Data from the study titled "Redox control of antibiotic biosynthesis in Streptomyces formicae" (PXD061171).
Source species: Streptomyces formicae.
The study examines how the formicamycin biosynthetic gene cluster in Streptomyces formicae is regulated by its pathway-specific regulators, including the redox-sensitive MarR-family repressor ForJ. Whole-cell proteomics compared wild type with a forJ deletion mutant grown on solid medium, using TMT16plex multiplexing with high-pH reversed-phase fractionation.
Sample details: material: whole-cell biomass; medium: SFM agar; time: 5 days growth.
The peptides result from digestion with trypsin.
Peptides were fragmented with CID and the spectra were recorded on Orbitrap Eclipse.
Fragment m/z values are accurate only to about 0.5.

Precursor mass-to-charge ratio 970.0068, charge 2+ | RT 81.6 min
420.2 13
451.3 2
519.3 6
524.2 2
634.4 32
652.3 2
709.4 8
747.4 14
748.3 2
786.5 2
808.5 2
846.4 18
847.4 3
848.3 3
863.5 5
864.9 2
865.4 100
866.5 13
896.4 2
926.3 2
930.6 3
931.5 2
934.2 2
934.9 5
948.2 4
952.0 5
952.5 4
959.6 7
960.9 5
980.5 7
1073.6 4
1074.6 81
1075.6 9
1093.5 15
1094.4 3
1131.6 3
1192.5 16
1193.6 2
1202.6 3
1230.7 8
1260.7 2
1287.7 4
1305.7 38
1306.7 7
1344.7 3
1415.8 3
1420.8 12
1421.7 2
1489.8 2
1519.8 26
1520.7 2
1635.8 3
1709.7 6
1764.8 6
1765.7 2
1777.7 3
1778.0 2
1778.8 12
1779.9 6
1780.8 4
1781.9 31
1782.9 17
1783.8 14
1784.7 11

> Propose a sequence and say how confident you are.
#1 [+304.2071]-DVDIVLDGVGGAYGER (prob. 99%)

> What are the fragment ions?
{"b1": 420.2, "b2": 519.3, "y4": 524.2, "b3": 634.4, "y6": 652.3, "y7": 709.4, "b4": 747.4, "b4 13C": 748.3, "y8": 808.5, "b5": 846.4, "y9": 865.4, "y9 13C": 866.5, "b6": 959.6, "y10": 980.5, "b7": 1074.6, "b7 13C": 1075.6, "y11": 1093.5, "y11 13C": 1094.4, "b8": 1131.6, "y12": 1192.5, "y12 13C": 1193.6, "a9": 1202.6, "b9": 1230.7, "y13": 1305.7, "y13 13C": 1306.7, "b11": 1344.7, "b12": 1415.8, "y14": 1420.8, "y14 13C": 1421.7, "y15": 1519.8, "y15 13C": 1520.7, "b14": 1635.8, "b15": 1764.8, "b15 13C": 1765.7}

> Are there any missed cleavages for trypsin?
It has none.

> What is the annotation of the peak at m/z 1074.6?
m/z 1074.6 represents b7, namely the first 7 residues (DVDIVLD), charge 1+.

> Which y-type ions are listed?
y4, y6, y7, y8, y9, y10, y11, y12, y13, y14 and y15.

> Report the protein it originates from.
Bifunctional protein: zinc-containing alcohol dehydrogenase, quinone oxidoreductase (NADPH:quinone reductase), Similar to arginate lyase (KY5_5646c, A0A291QGQ3), residues 207 to 222.